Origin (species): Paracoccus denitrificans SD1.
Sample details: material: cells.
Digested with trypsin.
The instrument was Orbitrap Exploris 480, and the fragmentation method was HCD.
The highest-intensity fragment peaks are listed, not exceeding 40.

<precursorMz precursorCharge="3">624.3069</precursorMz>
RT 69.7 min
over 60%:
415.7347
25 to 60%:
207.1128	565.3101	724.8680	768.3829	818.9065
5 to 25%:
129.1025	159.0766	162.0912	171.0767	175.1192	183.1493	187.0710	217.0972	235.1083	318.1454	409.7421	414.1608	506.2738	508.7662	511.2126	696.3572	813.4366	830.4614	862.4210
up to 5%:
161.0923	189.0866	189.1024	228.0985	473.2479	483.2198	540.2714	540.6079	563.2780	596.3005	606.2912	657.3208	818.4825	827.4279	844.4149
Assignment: FSTSGFDLADPARPFSR (confident, 99%)
Molecular formula: C84H123N23O26 | Calculated mass: 1869.9010 Da | Mass error: -1.1 ppm | Share of listed intensity explained: 79% | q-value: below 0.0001 | From protein: Carboxynorspermidine/carboxyspermidine decarboxylase (Pden_2956, A1B696) | Protein positions: 128-144 | Taxon: Paracoccus denitrificans | Order not shown by the fragments: F6-D7, P11-R13, P14-S16
Fragment assignments: 415.7347: y7++ | 768.3829: y14++ | 818.9065: y15++ | 724.8680: y13++ | 207.1128: a2 | 565.3101: y10++ | 862.4210: y16++ | 696.3572: y12++ | 830.4614: y7 | 235.1083: b2 | 217.0972: b2-H2O | 187.0710: AD internal | 508.7662: y9++ | 318.1454: b3-H2O | 175.1192: y1 | 813.4366: y7-NH3 | 171.0767: ST-H2O internal | 159.0766: AD-CO internal | 506.2738: y4 | 161.0923: ST-CO internal | 189.0866: ST internal | 473.2479: y8++